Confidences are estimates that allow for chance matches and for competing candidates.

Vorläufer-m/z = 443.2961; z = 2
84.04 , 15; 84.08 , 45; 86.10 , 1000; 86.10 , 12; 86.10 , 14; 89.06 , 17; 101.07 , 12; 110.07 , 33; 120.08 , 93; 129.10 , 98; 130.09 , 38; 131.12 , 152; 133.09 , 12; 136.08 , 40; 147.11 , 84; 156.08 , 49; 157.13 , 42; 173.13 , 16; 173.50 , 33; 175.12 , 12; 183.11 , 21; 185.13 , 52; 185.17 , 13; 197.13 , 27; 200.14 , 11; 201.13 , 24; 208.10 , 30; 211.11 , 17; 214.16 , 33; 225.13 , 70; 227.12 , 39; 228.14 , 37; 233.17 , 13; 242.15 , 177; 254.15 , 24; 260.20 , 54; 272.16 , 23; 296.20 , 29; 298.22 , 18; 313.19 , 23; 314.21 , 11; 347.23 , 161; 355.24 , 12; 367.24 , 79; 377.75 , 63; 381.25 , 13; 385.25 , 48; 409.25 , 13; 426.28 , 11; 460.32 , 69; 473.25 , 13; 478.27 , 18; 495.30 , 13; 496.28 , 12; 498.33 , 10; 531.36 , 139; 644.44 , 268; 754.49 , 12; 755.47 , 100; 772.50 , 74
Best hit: IQIAISLK (secure)
Mods: none | Elemental formula: C41H76N10O11 | Intensity explained: 77% | Species: Saccharomyces cerevisiae | Precursor neutral mass: 884.578 Da | Order not shown by the fragments: none
What each peak is: 84.04: imm Q-NH3 | 84.08: imm K-NH3 | 86.10: imm L/I | 101.07: imm Q | 129.10: y1-H2O | 130.09: y1-NH3 | 147.11: y1 | 157.13: internal IA-CO | 173.13: internal IS-CO | 183.11: internal IS-H2O | 185.13: internal IA | 201.13: internal IS | 214.16: a2 | 225.13: b2-NH3 | 242.15: b2 | 254.15: internal AIS-H2O | 260.20: y2 | 272.16: internal AIS | 298.22: internal IAI | 313.19: internal QIA | 314.21: y6-NH3++ | 347.23: y3 | 355.24: b3 | 377.75: y7-H2O++ | 385.25: internal IAIS | 409.25: b4-NH3 | 426.28: b4 | 460.32: y4 | 531.36: y5 | 644.44: y6 | 754.49: y7-H2O | 755.47: y7-NH3 | 772.50: y7

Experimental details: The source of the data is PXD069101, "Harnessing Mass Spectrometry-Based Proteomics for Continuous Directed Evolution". The sample analysed here came from Saccharomyces cerevisiae. Sample conditions: method: nano C18 LC, Orbitrap Fusion DDA, label-free. The peptides come from proteins digested with trypsin. The technique used to fragment the peptides was HCD.